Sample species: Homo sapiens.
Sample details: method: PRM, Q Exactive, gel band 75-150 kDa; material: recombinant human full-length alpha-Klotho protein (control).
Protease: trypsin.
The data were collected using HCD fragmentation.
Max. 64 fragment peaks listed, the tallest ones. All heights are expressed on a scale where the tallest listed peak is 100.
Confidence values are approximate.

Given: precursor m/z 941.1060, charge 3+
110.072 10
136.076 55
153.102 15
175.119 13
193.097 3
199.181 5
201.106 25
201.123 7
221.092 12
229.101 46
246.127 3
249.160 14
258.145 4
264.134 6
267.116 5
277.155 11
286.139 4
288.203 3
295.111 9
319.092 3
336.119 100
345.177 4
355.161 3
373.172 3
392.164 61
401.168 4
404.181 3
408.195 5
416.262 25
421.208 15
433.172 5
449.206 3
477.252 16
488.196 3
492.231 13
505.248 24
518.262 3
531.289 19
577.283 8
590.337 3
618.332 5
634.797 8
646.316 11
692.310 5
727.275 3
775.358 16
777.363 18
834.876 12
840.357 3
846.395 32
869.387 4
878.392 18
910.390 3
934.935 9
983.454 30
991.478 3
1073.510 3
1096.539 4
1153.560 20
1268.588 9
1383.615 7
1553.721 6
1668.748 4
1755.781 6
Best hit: YGDLPMYIISN[+0.9840]GIDDGLHAEDDQLR (0.99)
Modified residues: deamidation on N11
Theoretical neutral mass: 2820.2912 Da
Precursor error: +1.7 ppm
Matched intensity: 90%
Bonds covered: 20 of 24
Protein: Klotho (KL, Q9UEF7)
Protein positions: 863-887
Fragment annotation:
- 110.072: imm H
- 136.076: imm Y
- 175.119: y1
- 193.097: a2
- 201.106: internal PM-CO
- 201.123: internal IS
- 221.092: b2
- 229.101: internal PM
- 249.160: internal YI-CO
- 267.116: internal MY-CO
- 277.155: internal YI
- 286.139: internal GDL
- 288.203: y2
- 295.111: internal MY
- 336.119: b3
- 373.172: internal ISN[+0.9840]G
- 392.164: internal PMY
- 401.168: internal N[+0.9840]GID
- 408.195: internal MYI
- 416.262: y3
- 421.208: a4
- 449.206: b4
- 492.231: y8^2
- 505.248: internal LPMY
- 531.289: y4
- 577.283: y10^2
- 618.332: internal PMYII
- 634.797: y11^2
- 646.316: y5
- 692.310: y12^2
- 775.358: y6
- 777.363: y14^2
- 834.876: y15^2
- 840.357: b7
- 846.395: y7
- 869.387: y16-H2O^2
- 878.392: y16^2
- 934.935: y17^2
- 983.454: y8
- 991.478: y18^2
- 1096.539: y9
- 1153.560: b10
- 1268.588: b11
- 1383.615: y12
- 1553.721: b14
- 1668.748: b15
- 1755.781: y16